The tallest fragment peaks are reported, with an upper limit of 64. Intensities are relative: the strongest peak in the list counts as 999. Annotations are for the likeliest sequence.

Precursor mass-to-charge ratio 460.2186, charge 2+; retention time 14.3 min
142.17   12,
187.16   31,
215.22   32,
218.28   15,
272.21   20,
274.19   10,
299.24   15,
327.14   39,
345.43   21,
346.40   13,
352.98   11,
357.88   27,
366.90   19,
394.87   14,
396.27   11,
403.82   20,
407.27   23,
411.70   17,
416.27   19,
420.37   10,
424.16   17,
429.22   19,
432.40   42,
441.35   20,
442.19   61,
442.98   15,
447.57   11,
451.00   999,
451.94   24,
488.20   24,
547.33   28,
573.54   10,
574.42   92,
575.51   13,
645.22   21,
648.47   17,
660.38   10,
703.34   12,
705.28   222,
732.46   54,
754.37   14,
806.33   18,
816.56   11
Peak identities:
451.00	prec-H2O++
705.28	y6
432.40	y3
215.22	b2
187.16	a2
547.33	y4
488.20	b5
Candidate: LTGTDC(cam)PR (99%)
Bonds covered: 3 of 7; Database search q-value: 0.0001; Precursor neutral mass: 918.423 Da; Residues the ladder does not order: L1-T2, G3-T4, C6-R8

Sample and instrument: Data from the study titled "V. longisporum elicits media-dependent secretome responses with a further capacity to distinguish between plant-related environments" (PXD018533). Species of origin: Verticillium longisporum. The sample: strain: Vl43; material: culture supernatant (exoproteome); medium: simulated xylem medium; time: 4 days in test medium after 4 days pre-culture. Digestion of the proteins employed trypsin. MS/MS on LTQ Orbitrap Velos, fragmentation by CID. Fragment m/z values are accurate only to about 0.5.